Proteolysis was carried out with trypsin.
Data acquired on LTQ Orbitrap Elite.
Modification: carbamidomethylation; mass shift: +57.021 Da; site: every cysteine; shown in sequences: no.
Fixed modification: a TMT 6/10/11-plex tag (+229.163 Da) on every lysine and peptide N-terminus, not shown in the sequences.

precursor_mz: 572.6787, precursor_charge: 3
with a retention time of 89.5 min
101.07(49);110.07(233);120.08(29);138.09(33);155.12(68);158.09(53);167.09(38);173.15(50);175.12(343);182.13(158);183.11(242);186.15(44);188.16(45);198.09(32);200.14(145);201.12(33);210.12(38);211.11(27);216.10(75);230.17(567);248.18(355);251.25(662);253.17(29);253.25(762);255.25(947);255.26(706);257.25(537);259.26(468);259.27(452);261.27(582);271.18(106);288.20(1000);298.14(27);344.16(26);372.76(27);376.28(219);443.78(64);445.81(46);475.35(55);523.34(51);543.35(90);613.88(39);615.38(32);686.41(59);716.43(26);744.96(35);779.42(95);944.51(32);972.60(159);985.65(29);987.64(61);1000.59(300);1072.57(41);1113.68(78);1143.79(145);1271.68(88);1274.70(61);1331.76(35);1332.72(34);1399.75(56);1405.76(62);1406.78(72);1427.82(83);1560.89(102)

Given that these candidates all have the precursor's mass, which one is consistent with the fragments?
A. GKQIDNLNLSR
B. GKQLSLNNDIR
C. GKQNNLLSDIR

Choice C, GKQNNLLSDIR. Matched b and y ion counts: 3 for A, 4 for B and 9 for C.

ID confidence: almost certain
Ion assignments: 175.12 -> y1, 288.20 -> y2, 716.43 -> y6, 944.51 -> y8, 1072.57 -> y9, 443.78 -> b4++, 1000.59 -> b5, 1113.68 -> b6, 613.88 -> b7++, 158.09 -> y1-NH3, 271.18 -> y2-NH3, 972.60 -> a5, 101.07 -> Imm-Q, 230.17 -> cleaved tag